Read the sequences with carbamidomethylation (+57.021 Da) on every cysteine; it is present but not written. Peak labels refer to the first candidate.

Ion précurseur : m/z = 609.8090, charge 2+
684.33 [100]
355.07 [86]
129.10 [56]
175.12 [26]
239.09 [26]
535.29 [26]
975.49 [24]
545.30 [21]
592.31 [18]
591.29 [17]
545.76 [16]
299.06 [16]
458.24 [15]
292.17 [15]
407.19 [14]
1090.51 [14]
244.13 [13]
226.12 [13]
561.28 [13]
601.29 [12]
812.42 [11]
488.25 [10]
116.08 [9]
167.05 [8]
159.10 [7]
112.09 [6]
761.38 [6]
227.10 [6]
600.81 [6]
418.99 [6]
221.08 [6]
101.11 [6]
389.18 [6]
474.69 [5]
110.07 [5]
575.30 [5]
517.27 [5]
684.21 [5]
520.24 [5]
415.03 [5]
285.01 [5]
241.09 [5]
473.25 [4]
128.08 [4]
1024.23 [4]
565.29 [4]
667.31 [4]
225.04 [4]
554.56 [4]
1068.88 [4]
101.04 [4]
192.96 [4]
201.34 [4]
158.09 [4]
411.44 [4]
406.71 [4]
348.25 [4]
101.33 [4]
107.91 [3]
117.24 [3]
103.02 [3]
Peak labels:
175.12	y1 +R
458.24	y4 +GPE
684.33	y6 +PE
812.42	y7 +K
406.71	y7++
975.49	y8 +Y
488.25	y8++
1090.51	y9 +D
545.76	y9++
244.13	b2 +KD
407.19	b3 +Y
535.29	b4 +K
761.38	b6 +PE
158.09	y1-NH3
226.12	b2-H2O
227.10	b2-NH3
389.18	b3-H2O
517.27	b4-H2O
101.11	a1
600.81	precursor-H2O++
601.29	precursor-NH3++
292.17	internal YK
112.09	immonium R-NH3
Best hit: KDYKPEGPER (0.99)
Modifications: none
Elemental formula: C53H83N15O18
Theoretical neutral mass: 1217.6041 Da
Error: -0.5 ppm
Matched intensity: 48%
Bond coverage: 6 of 9
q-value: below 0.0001
Measured neutral mass: 1217.603 Da
Residues whose order the peaks leave open: P5-E6, G7-E9

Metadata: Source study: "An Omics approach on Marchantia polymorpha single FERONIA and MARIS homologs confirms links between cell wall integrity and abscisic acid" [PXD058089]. Organism: Marchantia polymorpha. Proteins were digested with trypsin. Spectra were recorded on Q Exactive Plus using HCD fragmentation.